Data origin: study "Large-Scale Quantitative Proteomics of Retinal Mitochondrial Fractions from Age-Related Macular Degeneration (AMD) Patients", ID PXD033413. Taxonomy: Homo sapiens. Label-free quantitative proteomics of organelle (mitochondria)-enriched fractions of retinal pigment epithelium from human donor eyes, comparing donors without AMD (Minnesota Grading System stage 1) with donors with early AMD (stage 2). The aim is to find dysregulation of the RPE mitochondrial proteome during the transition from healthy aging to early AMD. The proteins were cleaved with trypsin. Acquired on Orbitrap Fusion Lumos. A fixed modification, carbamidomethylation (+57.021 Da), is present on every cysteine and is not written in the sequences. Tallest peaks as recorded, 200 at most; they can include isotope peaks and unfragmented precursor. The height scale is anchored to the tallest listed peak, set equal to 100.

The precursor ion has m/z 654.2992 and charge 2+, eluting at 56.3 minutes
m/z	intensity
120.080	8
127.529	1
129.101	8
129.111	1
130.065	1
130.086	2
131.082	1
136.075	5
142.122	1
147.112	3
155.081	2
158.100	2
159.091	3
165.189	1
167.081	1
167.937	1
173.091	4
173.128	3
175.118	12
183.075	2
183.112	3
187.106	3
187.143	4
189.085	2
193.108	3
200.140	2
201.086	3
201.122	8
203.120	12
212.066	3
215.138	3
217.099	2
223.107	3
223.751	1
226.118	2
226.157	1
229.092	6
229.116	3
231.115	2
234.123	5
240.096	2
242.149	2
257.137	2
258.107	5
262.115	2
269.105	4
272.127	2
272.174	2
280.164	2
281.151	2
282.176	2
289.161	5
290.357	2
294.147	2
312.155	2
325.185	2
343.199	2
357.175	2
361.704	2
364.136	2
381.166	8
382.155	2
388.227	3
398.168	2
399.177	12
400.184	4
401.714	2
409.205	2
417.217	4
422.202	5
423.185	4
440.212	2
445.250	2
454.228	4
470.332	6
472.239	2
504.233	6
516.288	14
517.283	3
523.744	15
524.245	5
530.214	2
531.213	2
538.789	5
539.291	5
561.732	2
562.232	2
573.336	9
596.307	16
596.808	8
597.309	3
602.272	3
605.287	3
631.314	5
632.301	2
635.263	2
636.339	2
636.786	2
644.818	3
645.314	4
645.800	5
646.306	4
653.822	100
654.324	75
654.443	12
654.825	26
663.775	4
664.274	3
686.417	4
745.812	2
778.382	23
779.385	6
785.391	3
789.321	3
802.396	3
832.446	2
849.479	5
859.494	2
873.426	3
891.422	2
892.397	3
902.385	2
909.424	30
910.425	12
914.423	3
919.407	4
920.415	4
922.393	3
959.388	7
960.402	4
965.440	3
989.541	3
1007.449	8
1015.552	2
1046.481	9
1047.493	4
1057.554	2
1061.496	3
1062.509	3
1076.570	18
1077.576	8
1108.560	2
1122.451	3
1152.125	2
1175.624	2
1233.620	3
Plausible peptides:
1. NFHMFDVGGQR (99%)
Elemental formula: C57H82N18O16S
Share of listed intensity explained: 23%
Bond coverage: 7 of 10
Peptide ends: one end was not made by the enzyme
Order not fixed by the main ion series: N1-F2, G8-Q10
Annotation:
y8 909.424
y7 778.382
y9++ 523.744
y5 516.288
b3 399.177
y1 175.118
y8 isotope 910.425
y9 1046.481
immonium F 120.080
b3-H2O 381.166
y7 isotope 779.385
y9++ isotope 524.245
a2 234.123
y6 631.314
y4 417.217
y9 isotope 1047.493
b3 isotope 400.184
y8-NH3 892.397
b4 530.214
b2 262.115